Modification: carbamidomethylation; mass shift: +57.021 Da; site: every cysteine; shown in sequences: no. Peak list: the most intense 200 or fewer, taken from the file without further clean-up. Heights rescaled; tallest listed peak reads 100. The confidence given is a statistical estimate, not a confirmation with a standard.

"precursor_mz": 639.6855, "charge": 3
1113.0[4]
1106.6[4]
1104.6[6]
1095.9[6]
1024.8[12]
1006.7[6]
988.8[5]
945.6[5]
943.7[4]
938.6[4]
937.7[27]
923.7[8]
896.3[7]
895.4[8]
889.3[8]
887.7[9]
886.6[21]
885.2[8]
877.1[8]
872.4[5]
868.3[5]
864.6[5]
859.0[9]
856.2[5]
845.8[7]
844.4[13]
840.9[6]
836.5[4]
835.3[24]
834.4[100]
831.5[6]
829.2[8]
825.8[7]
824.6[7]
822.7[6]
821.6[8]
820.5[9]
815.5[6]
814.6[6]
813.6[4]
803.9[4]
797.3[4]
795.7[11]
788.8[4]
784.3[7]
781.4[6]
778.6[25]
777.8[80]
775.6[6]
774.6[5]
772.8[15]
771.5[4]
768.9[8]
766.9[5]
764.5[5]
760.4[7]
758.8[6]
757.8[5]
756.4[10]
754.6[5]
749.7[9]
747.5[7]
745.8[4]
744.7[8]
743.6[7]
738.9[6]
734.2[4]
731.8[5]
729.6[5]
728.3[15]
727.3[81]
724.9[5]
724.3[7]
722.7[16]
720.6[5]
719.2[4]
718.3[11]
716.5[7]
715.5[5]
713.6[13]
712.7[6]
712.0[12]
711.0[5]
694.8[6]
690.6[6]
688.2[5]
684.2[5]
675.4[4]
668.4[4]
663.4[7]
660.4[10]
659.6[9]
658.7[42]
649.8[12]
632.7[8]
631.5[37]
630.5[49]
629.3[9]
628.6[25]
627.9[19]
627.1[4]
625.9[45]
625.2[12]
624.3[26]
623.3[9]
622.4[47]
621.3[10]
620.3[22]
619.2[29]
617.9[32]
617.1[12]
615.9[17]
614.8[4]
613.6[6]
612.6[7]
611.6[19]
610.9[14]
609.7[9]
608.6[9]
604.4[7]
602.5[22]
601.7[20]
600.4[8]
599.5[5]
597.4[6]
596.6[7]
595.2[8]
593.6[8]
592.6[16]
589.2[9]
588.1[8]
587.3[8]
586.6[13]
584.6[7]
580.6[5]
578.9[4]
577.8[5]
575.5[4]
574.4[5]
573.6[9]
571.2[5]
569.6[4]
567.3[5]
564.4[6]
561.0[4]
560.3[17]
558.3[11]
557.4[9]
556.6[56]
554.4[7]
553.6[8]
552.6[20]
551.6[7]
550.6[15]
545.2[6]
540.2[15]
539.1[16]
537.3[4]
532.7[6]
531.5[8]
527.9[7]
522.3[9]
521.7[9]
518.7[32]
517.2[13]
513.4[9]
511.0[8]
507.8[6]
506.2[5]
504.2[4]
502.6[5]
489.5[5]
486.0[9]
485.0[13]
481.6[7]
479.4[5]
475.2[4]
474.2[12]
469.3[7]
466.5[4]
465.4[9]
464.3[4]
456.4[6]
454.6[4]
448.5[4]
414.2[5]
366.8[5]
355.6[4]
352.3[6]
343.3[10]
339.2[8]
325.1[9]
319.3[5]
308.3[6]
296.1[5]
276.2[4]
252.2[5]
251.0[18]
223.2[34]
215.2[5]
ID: SYLTHLVASTTLRPTEK [0.99]
Modifications: none
Elemental formula: C85H141N23O27
Matched intensity: 26%
Protein's organism: Trypanosoma brucei
Observed mass: 1916.035 Da
Residues whose order the peaks leave open: S1-Y2, L6-V7, A8-S9, P14-T15, E16-K17
Fragment annotation:
223.2  a2
251.0  b2
276.2  y2
465.4  b4
474.2  y4
475.2  y4 iso1
518.7  y14+++
552.6  y10++
556.6  y15+++
588.1  b11++
630.5  y5
658.7  y12++
722.7  b13++
727.3  y13++
777.8  y14++
834.4  y15++
844.4  y7
945.6  y8

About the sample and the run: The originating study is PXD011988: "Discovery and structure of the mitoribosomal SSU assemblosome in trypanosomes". The origin of the sample is Trypanosoma brucei brucei TREU927. Reduction (TCEP), alkylation (iodoacetamide), Lys-C and trypsin digestion, Sep-Pak tC18 cleanup; LC-MS/MS on LTQ Orbitrap Elite, 120,000 resolution MS1, ion trap fragmentation. Experimental condition: strain: TREU927; material: affinity-purified mitoribosomal small subunit assembly intermediate. The sample was digested using trypsin. The measurements were made on LTQ Orbitrap Elite. The fragment scans are low resolution (about ±0.5 m/z).